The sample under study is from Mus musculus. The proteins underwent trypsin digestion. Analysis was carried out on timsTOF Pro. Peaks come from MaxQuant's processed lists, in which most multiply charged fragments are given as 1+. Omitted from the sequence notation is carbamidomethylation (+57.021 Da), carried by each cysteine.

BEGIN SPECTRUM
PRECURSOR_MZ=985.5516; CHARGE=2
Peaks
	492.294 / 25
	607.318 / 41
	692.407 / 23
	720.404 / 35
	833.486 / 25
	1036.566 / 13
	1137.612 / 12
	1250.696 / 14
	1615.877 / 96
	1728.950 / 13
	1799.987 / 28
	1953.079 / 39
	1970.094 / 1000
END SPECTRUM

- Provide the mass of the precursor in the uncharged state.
  1969.089 Da, from (m/z − 1.00728) × 2.

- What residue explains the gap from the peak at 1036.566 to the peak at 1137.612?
  The interval measures 101.046 and matches threonine (T), residue mass 101.048.

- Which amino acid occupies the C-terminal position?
  Arginine, R.

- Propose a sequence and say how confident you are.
  GLALHDILTEVHLFVHR
ID confidence: secure

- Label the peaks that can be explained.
  b5 492.294, b6 607.318, a7 692.407, b7 720.404, b8 833.486, y8 1036.566, y9 1137.612, y10 1250.696, y13 1615.877, y14 1728.950, y15 1799.987, parent 1970.094

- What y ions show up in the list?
  y8, y9, y10, y13, y14 and y15.

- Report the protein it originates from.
  Replication factor C subunit 5 (Rfc5, Q9D0F6), residues 273 to 289.

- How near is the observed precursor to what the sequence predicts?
  m/z (calc) = 985.5522; error = -0.6 ppm.